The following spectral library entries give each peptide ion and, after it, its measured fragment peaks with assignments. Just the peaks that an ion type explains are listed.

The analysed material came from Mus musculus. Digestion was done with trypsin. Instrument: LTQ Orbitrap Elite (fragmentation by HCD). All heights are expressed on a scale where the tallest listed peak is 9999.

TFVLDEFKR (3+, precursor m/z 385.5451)
BEGIN PEAKS
221.129 [9999] <a2>;
694.352 [7231] <y5>;
404.222 [4760] <y6++>;
453.757 [4033] <y7++>;
185.165 [3715] <VL-CO internal>;
807.435 [3364] <y6>;
120.081 [2325] <imm. F>;
219.149 [2101] <FV-CO internal>;
579.325 [2084] <y4>;
249.124 [1439] <b2>;
347.680 [1400] <y5++>;
175.119 [1210] <y1>;
213.160 [1182] <VL internal>;
450.283 [1157] <y3>;
281.161 [848] <y4-H2O++>;
247.144 [838] <FV internal>;
527.291 [651] <y8++>;
229.119 [466] <LD internal>;
225.645 [385] <y3++>;
303.214 [359] <y2>;
328.187 [349] <VLD internal>;
677.332 [298] <y5-NH3>;
158.095 [291] <y1-NH3>;
676.343 [256] <y5-H2O>;
290.166 [236] <y4++>;
395.217 [186] <y6-H2O++>;
201.124 [184] <LD-CO internal>;
561.316 [170] <y4-H2O>;
231.113 [168] <b2-H2O>;
245.077 [151] <DE internal>;
790.417 [148] <y6-NH3>;
358.161 [146] <LDE internal>;
906.500 [138] <y7>;
351.862 [133] <y8+++>;
789.425 [127] <y6-H2O>;
444.751 [113] <y7-H2O++>
END PEAKS
How sure: 99%

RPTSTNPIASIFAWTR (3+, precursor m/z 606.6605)
BEGIN PEAKS
657.331 [9999] <b6>;
951.503 [8246] <y8>;
680.349 [6894] <y5>;
377.697 [4711] <b7++>;
880.469 [3266] <y7>;
504.267 [2001] <b10-H2O++>;
462.249 [1828] <y3>;
1007.523 [1543] <b10-H2O>;
1025.526 [1360] <b10>;
533.282 [1333] <y4>;
793.424 [1116] <y6>;
434.241 [1095] <b8++>;
581.320 [1072] <y10++>
END PEAKS
How sure: 99%